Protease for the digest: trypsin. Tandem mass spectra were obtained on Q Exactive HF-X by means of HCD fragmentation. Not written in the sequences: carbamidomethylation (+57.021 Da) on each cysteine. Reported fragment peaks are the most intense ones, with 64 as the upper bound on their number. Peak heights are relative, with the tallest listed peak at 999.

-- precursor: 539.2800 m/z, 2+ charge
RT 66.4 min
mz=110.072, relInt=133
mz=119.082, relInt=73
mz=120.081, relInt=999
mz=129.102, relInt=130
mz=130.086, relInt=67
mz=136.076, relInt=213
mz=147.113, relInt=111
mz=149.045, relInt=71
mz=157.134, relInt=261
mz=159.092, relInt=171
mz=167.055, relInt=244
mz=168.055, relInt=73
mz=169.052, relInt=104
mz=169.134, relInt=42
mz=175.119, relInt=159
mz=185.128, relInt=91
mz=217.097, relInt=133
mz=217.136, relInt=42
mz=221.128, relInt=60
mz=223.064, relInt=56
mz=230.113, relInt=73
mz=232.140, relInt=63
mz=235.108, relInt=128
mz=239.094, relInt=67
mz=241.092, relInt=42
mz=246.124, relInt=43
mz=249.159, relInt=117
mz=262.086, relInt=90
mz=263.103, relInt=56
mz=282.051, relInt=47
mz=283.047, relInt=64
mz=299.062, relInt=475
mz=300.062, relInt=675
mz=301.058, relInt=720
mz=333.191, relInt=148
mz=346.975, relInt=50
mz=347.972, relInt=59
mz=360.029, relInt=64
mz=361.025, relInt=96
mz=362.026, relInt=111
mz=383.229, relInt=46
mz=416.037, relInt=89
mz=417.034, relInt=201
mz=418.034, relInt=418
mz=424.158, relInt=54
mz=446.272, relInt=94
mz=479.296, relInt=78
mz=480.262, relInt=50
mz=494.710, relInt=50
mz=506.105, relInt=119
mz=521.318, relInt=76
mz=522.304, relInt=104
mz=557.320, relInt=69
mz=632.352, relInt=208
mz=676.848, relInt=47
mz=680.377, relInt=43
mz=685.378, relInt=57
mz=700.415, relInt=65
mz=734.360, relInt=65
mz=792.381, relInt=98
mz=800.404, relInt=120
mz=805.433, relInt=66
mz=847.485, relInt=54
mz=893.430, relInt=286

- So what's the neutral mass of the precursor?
  1076.545 Da, where the mass equals 2 times (m/z − 1.00728).

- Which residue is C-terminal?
  R = arginine.

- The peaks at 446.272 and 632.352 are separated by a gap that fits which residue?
  For a gap of 186.080, the match is tryptophan (W), with residue mass 186.079.

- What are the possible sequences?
  AITCWTIGR (prob. 0.99)

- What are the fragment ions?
  893.430,y_7
157.134,a_2
632.352,y_5
159.092,Imm-W
175.119,y_1
792.381,y_6
446.272,y_4
185.128,b_2
232.140,y_2